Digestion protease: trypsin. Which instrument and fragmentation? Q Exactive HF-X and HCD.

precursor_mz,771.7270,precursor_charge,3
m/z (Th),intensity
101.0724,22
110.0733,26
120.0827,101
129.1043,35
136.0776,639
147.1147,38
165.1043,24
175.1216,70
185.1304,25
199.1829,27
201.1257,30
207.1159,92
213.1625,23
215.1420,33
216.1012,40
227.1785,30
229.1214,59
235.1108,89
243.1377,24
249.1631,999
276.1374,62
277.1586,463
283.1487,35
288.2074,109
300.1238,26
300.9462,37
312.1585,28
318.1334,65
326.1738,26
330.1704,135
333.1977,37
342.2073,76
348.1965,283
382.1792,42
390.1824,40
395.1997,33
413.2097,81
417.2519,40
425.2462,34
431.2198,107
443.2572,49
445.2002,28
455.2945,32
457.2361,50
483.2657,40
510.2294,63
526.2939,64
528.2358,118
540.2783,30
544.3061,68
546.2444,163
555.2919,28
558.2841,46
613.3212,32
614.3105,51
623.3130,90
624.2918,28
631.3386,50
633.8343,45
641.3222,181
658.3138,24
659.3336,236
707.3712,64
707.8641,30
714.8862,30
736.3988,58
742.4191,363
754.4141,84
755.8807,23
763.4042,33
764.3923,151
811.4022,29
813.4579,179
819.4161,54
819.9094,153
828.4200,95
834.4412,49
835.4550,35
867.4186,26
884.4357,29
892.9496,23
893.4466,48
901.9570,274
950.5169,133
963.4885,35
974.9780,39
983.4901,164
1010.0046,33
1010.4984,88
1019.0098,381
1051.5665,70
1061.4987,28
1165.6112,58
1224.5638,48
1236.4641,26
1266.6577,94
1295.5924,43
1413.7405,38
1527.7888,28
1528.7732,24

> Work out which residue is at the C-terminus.
R, arginine.

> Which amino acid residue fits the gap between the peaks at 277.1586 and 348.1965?
The gap is 71.0379, which matches alanine (A), residue mass 71.0371.

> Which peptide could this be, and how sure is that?
1. YIAYFQNFTNTHAPVEELR - confident

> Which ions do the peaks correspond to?
imm Q 101.0724
imm H 110.0733
imm F 120.0827
imm Y 136.0776
y1 175.1216
internal IA 185.1304
internal VE-CO 201.1257
internal AY-CO 207.1159
internal EL-CO 215.1420
internal TN 216.1012
internal VE 229.1214
internal AY 235.1108
internal EL 243.1377
a2 249.1631
internal FQ 276.1374
b2 277.1586
y2 288.2074
internal PVE 326.1738
b3 348.1965
internal AYF 382.1792
internal FQN 390.1824
y3 417.2519
y11++ 633.8343
y12++ 707.3712
y6 742.4191
y13-NH3++ 755.8807
y13++ 764.3923
y7 813.4579
y14-H2O++ 819.4161
y14-NH3++ 819.9094
y14++ 828.4200
b15++ 884.4357
y15-H2O++ 892.9496
y15-NH3++ 893.4466
y15++ 901.9570
y8 950.5169
y16-NH3++ 974.9780
y16++ 983.4901
y17-H2O++ 1010.0046
y17-NH3++ 1010.4984
y17++ 1019.0098
y9 1051.5665
y10 1165.6112
y11 1266.6577
y12 1413.7405
y13 1527.7888

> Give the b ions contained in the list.
b2, b3 and b15.

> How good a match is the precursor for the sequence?
Theoretical m/z = 771.7148, thus error = +15.8 ppm.

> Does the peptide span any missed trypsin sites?
No missed sites.

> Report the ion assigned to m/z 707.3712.
For m/z 707.3712, the assignment is y12++: the last 12 residues (FTNTHAPVEELR), charge 2+.